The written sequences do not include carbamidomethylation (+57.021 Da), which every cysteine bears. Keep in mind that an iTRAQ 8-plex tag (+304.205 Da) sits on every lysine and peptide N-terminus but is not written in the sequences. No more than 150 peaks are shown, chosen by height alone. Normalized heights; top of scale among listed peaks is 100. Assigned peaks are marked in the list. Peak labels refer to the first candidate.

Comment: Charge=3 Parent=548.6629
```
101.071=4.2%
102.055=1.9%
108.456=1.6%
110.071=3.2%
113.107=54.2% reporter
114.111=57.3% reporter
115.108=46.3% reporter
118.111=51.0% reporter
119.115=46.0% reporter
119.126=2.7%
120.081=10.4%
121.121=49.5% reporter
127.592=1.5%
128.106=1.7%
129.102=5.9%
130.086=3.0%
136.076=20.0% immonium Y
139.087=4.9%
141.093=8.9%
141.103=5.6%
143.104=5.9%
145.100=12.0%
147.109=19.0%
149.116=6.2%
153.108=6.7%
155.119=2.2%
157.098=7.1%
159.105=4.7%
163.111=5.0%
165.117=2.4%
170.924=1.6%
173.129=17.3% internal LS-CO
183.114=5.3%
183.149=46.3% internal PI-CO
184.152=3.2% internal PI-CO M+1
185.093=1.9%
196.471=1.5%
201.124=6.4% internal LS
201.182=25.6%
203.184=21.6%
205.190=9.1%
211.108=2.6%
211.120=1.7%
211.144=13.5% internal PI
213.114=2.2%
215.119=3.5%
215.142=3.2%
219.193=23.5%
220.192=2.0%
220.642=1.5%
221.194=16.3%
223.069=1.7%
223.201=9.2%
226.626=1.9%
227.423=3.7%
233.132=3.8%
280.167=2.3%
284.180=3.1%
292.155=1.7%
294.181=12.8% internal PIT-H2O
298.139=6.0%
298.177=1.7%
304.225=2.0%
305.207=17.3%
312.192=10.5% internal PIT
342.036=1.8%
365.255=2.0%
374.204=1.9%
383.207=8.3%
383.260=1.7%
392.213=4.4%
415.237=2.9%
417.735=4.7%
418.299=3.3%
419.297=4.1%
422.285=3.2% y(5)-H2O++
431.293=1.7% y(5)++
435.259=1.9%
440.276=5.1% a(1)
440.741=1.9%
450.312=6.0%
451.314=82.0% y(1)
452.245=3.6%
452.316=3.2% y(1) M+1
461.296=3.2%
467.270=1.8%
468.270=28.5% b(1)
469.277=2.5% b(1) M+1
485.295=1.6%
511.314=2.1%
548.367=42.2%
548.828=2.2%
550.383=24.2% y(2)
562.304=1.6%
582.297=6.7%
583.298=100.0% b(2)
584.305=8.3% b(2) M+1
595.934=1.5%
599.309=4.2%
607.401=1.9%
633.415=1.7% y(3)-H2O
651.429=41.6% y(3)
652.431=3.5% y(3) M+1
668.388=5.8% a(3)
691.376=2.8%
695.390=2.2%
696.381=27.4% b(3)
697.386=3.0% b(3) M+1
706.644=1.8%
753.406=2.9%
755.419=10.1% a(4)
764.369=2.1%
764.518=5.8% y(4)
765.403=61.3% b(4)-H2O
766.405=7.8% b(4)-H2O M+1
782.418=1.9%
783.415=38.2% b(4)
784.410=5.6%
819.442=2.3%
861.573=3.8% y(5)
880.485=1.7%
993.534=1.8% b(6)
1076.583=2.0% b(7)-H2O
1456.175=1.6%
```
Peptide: YDLSPITVK (prob. 99%)
PTMs: only the fixed ones
Precursor error: -5.3 ppm
Matched intensity: 67%
Cleavages seen: 8 of 8
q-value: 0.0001
Order not fixed by the main ion series: none

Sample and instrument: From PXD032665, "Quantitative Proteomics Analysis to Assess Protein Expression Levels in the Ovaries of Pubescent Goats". Sample source (organism): Capra hircus. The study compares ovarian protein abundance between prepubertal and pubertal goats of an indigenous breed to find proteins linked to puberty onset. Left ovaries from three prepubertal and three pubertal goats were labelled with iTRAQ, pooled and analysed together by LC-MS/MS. Experimental condition: strain: Anhui white goat; material: ovary; itraq mix: prepubertal and pubertal ovaries. Digestion: trypsin. Acquisition was done on Q Exactive HF.